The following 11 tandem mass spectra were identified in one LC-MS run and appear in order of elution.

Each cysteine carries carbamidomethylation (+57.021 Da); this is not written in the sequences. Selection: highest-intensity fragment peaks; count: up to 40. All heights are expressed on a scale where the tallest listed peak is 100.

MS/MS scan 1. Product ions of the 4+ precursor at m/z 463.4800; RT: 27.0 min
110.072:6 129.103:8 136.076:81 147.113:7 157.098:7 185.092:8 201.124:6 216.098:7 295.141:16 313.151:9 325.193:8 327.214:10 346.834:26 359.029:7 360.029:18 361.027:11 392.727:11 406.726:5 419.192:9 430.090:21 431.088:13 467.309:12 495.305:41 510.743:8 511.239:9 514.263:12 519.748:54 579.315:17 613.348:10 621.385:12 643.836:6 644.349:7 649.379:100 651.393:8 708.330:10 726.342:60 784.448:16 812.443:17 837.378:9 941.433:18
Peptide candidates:
1. GIRPAPGYPSQPDHTEK at M+1, probability 90%
Modifications: none; Explained intensity: 81%; Cleavages seen: 8 of 16
Ions assigned: [(147.113, "y1"), (514.263, "y4"), (726.342, "y6"), (941.433, "y8"), (519.748, "y9 2+"), (346.834, "y9 3+"), (327.214, "b3"), (495.305, "b5"), (649.379, "b7"), (325.193, "b7 2+"), (812.443, "b8"), (406.726, "b8 2+"), (129.103, "y1-H2O"), (708.330, "y6-H2O"), (837.378, "y7-NH3"), (419.192, "y7-NH3 2+"), (510.743, "y9-H2O 2+"), (467.309, "a5"), (621.385, "a7"), (784.448, "a8"), (157.098, "internal PS-CO"), (185.092, "internal PS"), (216.098, "internal SQ"), (295.141, "internal PSQ-H2O"), (313.151, "internal PSQ"), (110.072, "immonium H"), (136.076, "immonium Y"), (511.239, "y9-H2O 2+ isotope")]

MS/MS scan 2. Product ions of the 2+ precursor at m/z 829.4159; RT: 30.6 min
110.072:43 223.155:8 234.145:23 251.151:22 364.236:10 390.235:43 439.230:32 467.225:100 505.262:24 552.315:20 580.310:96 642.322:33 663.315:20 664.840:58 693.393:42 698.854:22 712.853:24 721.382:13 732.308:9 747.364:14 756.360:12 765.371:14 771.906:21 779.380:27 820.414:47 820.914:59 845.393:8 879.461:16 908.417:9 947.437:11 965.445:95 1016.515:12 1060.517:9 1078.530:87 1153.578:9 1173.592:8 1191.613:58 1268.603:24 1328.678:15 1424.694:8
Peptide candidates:
1. DTLHLIGEHHDGVSK, probability 99%
Modifications: none; Explained intensity: 96%; Cleavages seen: 14 of 14
Ions assigned: [(234.145, "y2"), (390.235, "y4"), (505.262, "y5"), (642.322, "y6"), (779.380, "y7"), (908.417, "y8"), (965.445, "y9"), (1078.530, "y10"), (1191.613, "y11"), (1328.678, "y12"), (664.840, "y12 2+"), (721.382, "y13 2+"), (771.906, "y14 2+"), (467.225, "b4"), (580.310, "b5"), (693.393, "b6"), (879.461, "b8"), (1016.515, "b9"), (1153.578, "b10"), (1268.603, "b11"), (663.315, "b12 2+"), (1424.694, "b13"), (712.853, "b13 2+"), (756.360, "b14 2+"), (947.437, "y9-H2O"), (1060.517, "y10-H2O"), (1173.592, "y11-H2O"), (747.364, "b14-H2O 2+"), (439.230, "a4"), (552.315, "a5"), (820.414, "precursor-H2O 2+"), (820.914, "precursor-NH3 2+"), (223.155, "internal LH-CO"), (251.151, "internal LH"), (364.236, "internal LHL"), (110.072, "immonium H")]

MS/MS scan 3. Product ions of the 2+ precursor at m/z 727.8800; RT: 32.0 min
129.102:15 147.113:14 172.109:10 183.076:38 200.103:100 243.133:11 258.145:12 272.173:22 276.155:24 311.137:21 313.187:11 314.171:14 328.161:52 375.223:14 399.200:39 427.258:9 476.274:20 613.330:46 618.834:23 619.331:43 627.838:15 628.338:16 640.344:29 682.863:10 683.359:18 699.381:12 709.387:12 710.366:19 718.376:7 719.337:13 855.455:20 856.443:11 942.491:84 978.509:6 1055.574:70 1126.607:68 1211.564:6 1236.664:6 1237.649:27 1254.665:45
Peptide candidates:
1. AQQALSELHTVEK at M+1, probability 90%
Modifications: none; Explained intensity: 87%; Cleavages seen: 10 of 12
Ions assigned: [(147.113, "y1"), (276.155, "y2"), (375.223, "y3"), (476.274, "y4"), (613.330, "y5"), (855.455, "y7"), (942.491, "y8"), (1055.574, "y9"), (1126.607, "y10"), (1254.665, "y11"), (627.838, "y11 2+"), (200.103, "b2"), (328.161, "b3"), (399.200, "b4"), (978.509, "b9"), (129.102, "y1-H2O"), (258.145, "y2-H2O"), (709.387, "y6-NH3"), (1236.664, "y11-H2O"), (1237.649, "y11-NH3"), (618.834, "y11-H2O 2+"), (619.331, "y11-NH3 2+"), (682.863, "y12-H2O 2+"), (683.359, "y12-NH3 2+"), (183.076, "b2-NH3"), (311.137, "b3-NH3"), (172.109, "a2"), (718.376, "precursor-H2O 2+"), (243.133, "internal EL"), (313.187, "internal QAL"), (628.338, "y11 2+ isotope")]

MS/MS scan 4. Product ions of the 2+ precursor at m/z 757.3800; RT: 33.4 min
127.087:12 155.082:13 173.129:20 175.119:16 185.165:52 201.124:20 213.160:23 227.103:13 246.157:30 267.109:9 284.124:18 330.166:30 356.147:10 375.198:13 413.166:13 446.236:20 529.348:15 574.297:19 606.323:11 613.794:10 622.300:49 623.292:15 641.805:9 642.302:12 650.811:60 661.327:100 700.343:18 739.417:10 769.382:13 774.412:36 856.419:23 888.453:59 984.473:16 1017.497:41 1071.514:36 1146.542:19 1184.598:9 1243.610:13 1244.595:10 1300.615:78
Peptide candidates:
1. IVGPEENLSQAEAR at M+1, probability 90%
Modifications: none; Explained intensity: 78%; Cleavages seen: 13 of 13
Ions assigned: [(175.119, "y1"), (246.157, "y2"), (375.198, "y3"), (446.236, "y4"), (574.297, "y5"), (661.327, "y6"), (774.412, "y7"), (888.453, "y8"), (1017.497, "y9"), (1146.542, "y10"), (622.300, "y11 2+"), (1300.615, "y12"), (650.811, "y12 2+"), (700.343, "y13 2+"), (213.160, "b2"), (641.805, "y12-H2O 2+"), (642.302, "y12-NH3 2+"), (185.165, "a2"), (127.087, "internal GP-CO"), (155.082, "internal GP"), (173.129, "internal LS-CO"), (201.124, "internal LS"), (227.103, "internal PE"), (284.124, "internal GPE"), (356.147, "internal PEE"), (413.166, "internal GPEE")]

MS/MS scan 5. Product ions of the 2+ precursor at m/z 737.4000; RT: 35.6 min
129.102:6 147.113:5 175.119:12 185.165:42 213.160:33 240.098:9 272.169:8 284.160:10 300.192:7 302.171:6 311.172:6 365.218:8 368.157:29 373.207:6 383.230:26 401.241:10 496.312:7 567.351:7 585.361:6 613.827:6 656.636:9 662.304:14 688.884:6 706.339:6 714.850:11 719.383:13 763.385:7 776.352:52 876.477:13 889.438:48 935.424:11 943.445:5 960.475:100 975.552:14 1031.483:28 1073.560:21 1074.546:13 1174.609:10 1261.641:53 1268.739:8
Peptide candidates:
1. IVSTIAINSAEAER, probability 99%
Modifications: none; Explained intensity: 67%; Cleavages seen: 7 of 13
Ions assigned: [(175.119, "y1"), (776.352, "y7"), (889.438, "y8"), (960.475, "y9"), (1073.560, "y10"), (1174.609, "y11"), (1261.641, "y12"), (213.160, "b2"), (300.192, "b3"), (401.241, "b4"), (585.361, "b6"), (943.445, "y9-NH3"), (383.230, "b4-H2O"), (496.312, "b5-H2O"), (567.351, "b6-H2O"), (185.165, "a2"), (284.160, "internal STI-H2O"), (302.171, "internal STI"), (373.207, "internal STIA")]

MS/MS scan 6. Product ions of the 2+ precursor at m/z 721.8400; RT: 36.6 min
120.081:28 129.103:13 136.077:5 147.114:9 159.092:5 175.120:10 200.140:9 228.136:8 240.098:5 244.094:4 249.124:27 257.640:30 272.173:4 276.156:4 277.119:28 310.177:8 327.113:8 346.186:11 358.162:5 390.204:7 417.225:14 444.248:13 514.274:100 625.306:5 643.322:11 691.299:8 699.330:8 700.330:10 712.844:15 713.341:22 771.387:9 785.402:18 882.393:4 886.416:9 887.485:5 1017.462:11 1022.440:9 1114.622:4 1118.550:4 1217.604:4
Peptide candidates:
1. [+42.0106]-NAVVMDQEPAGNR, probability 99%
Modifications: acetylation on the N-terminus; Explained intensity: 42%; Cleavages seen: 8 of 12
Ions assigned: [(175.120, "y1"), (346.186, "y3"), (417.225, "y4"), (514.274, "y5"), (643.322, "y6"), (771.387, "y7"), (886.416, "y8"), (1017.462, "y9"), (625.306, "y6-H2O"), (712.844, "precursor-H2O 2+"), (713.341, "precursor-NH3 2+")]

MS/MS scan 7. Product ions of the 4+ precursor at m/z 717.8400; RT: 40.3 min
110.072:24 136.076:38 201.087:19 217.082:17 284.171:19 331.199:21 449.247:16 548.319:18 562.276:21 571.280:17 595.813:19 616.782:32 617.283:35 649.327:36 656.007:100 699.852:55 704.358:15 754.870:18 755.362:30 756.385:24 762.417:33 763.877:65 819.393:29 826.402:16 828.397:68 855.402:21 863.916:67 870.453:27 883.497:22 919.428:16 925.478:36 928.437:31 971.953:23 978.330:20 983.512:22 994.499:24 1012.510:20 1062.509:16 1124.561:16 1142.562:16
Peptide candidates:
1. VPTHIVDYSEAEQTDEELREEIHK at M+1, probability 90%
Modifications: none; Explained intensity: 64%; Cleavages seen: 10 of 23
Ions assigned: [(284.171, "y2"), (649.327, "y10 2+"), (699.852, "y11 2+"), (763.877, "y12 2+"), (828.397, "y13 2+"), (863.916, "y14 2+"), (928.437, "y15 2+"), (971.953, "y16 2+"), (548.319, "b5"), (762.417, "b7"), (925.478, "b8"), (1012.510, "b9"), (571.280, "b10 2+"), (754.870, "y12-H2O 2+"), (755.362, "y12-NH3 2+"), (819.393, "y13-H2O 2+"), (855.402, "y14-NH3 2+"), (919.428, "y15-H2O 2+"), (994.499, "b9-H2O"), (562.276, "b10-H2O 2+"), (201.087, "internal EA"), (217.082, "internal SE"), (110.072, "immonium H"), (136.076, "immonium Y")]

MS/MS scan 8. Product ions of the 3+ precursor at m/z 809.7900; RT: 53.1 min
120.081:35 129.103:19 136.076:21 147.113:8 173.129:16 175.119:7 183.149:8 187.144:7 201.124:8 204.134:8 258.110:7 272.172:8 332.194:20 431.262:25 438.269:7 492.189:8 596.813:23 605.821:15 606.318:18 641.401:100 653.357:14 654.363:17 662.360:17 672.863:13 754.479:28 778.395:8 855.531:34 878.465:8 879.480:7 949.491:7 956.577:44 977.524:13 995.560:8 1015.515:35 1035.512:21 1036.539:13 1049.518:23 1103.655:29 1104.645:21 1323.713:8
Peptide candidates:
1. QEIEKPVAVSELFTTLPIVQGK at M+1, probability 90%
Modifications: none; Explained intensity: 65%; Cleavages seen: 11 of 21
Ions assigned: [(147.113, "y1"), (204.134, "y2"), (332.194, "y3"), (431.262, "y4"), (641.401, "y6"), (754.479, "y7"), (855.531, "y8"), (956.577, "y9"), (1103.655, "y10"), (258.110, "b2"), (605.821, "b11 2+"), (1323.713, "b12"), (662.360, "b12 2+"), (129.103, "y1-H2O"), (878.465, "b8-NH3"), (977.524, "b9-NH3"), (596.813, "b11-H2O 2+"), (653.357, "b12-H2O 2+"), (438.269, "internal PIVQ"), (120.081, "immonium F"), (606.318, "b11 2+ isotope")]

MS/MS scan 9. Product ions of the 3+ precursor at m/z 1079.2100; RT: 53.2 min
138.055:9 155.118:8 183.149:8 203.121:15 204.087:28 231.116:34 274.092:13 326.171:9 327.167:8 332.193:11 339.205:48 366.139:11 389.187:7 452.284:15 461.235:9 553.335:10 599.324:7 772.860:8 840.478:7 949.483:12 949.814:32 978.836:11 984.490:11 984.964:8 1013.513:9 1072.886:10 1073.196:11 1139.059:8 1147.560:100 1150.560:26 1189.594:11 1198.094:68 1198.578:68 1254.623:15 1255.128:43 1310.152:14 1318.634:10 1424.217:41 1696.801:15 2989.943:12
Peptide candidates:
1. VMASPLQITPQTATVAFDNVHFEYIEGQK at M+1, probability 85%
2. none of these, probability 15%
Modifications: none; Explained intensity: 64%; Cleavages seen: 12 of 28
Ions assigned: [(332.193, "y3"), (461.235, "y4"), (1013.513, "y8"), (1150.560, "y9"), (1696.801, "y14"), (984.490, "y17 2+"), (1147.560, "y20 2+"), (1198.094, "y21 2+"), (1254.623, "y22 2+"), (1318.634, "y23 2+"), (231.116, "b2"), (389.187, "b4"), (599.324, "b6"), (840.478, "b8"), (1139.059, "y20-NH3 2+"), (1310.152, "y23-NH3 2+"), (203.121, "a2"), (1072.886, "precursor-H2O 3+"), (1073.196, "precursor-NH3 3+"), (327.167, "internal TPQ"), (339.205, "internal PLQ"), (452.284, "internal PLQI"), (553.335, "internal PLQIT"), (1255.128, "y22 2+ isotope")]

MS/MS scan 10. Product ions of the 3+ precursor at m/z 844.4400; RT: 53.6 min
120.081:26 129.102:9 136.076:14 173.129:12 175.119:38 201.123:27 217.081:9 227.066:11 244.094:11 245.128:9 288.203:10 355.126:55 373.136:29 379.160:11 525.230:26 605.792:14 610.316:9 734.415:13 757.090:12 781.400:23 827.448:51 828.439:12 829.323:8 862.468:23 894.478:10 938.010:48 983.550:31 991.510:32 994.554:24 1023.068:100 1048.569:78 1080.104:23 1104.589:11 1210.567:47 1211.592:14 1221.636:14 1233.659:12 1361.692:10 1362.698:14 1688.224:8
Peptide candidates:
1. EDQLGLSLLSLEQLESEETLKR at M+1, probability 90%
Modifications: none; Explained intensity: 55%; Cleavages seen: 11 of 21
Ions assigned: [(175.119, "y1"), (862.468, "y7"), (991.510, "y8"), (1104.589, "y9"), (1361.692, "y11"), (781.400, "y13 2+"), (894.478, "y15 2+"), (938.010, "y16 2+"), (994.554, "y17 2+"), (1023.068, "y18 2+"), (373.136, "b3"), (227.066, "b2-H2O"), (355.126, "b3-H2O"), (525.230, "b5-H2O"), (217.081, "a2"), (173.129, "internal LS-CO"), (201.123, "internal LS"), (244.094, "internal DQ"), (1362.698, "y11 isotope")]

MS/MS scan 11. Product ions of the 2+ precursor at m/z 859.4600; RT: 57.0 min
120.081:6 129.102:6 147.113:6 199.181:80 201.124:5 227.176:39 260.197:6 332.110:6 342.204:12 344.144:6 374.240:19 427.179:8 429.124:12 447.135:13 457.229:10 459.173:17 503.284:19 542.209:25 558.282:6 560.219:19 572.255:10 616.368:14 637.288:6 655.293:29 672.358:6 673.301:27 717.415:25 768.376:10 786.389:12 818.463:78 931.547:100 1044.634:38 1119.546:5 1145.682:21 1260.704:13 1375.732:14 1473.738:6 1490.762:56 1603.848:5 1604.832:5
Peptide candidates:
1. ILDDDTIITTLENLK at M+1, probability 90%
Modifications: none; Explained intensity: 87%; Cleavages seen: 14 of 14
Ions assigned: [(147.113, "y1"), (260.197, "y2"), (374.240, "y3"), (503.284, "y4"), (616.368, "y5"), (717.415, "y6"), (818.463, "y7"), (931.547, "y8"), (1044.634, "y9"), (1145.682, "y10"), (1260.704, "y11"), (1375.732, "y12"), (1490.762, "y13"), (1603.848, "y14"), (227.176, "b2"), (342.204, "b3"), (457.229, "b4"), (572.255, "b5"), (673.301, "b6"), (786.389, "b7"), (129.102, "y1-H2O"), (1473.738, "y13-NH3"), (655.293, "b6-H2O"), (768.376, "b7-H2O"), (199.181, "a2"), (332.110, "internal DDT"), (344.144, "internal LDD"), (447.135, "internal DDDT"), (459.173, "internal LDDD")]

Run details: Source organism: Homo sapiens. Digestion was done with trypsin. Fragmentation: HCD.